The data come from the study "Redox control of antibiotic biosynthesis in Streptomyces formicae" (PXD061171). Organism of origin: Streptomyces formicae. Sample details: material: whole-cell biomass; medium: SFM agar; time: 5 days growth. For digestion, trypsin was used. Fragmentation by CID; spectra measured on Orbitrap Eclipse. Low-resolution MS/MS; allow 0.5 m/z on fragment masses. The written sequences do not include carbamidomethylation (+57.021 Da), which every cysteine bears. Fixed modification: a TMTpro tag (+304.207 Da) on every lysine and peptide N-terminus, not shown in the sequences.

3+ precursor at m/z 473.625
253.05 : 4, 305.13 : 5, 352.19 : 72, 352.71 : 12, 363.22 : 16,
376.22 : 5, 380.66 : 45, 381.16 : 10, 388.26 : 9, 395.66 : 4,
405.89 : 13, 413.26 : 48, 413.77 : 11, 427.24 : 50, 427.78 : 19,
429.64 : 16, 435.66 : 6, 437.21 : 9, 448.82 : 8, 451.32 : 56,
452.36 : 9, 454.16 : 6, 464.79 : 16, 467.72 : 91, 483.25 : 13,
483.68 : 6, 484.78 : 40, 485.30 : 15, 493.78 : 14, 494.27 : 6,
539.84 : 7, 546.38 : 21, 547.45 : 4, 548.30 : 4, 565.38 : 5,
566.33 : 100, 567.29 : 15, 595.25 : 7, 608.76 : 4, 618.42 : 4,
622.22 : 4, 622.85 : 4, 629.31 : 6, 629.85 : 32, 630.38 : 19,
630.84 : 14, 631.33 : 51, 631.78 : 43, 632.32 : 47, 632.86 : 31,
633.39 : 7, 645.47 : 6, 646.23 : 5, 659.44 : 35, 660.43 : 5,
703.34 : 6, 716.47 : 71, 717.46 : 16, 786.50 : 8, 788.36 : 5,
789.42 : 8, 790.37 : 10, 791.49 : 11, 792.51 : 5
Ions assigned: y1+ +K (451.32), y2+ +D (566.33), y3+ +H (703.34), y3++ (352.19), y4++ +G (380.66), y5++ +L (437.21), b1+ +A (376.22), b3+ +LG (546.38), b4+ +L (659.44), b5+ +G (716.47), b6++ +H (427.24), b7++ +D (484.78), y2-H2O+ (548.30), precursor-H2O+++ (467.72), y1+ M+1 (452.36), b3+ M+1 (547.45), y2+ M+1 (567.29), b4+ M+1 (660.43), b5+ M+1 (717.46)
Sequences that fit:
* ALGLGHDK: confident
Matched intensity: 52%; Bonds covered: 6 of 7; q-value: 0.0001; From protein: Leucine--tRNA ligase (leuS, A0A291Q861)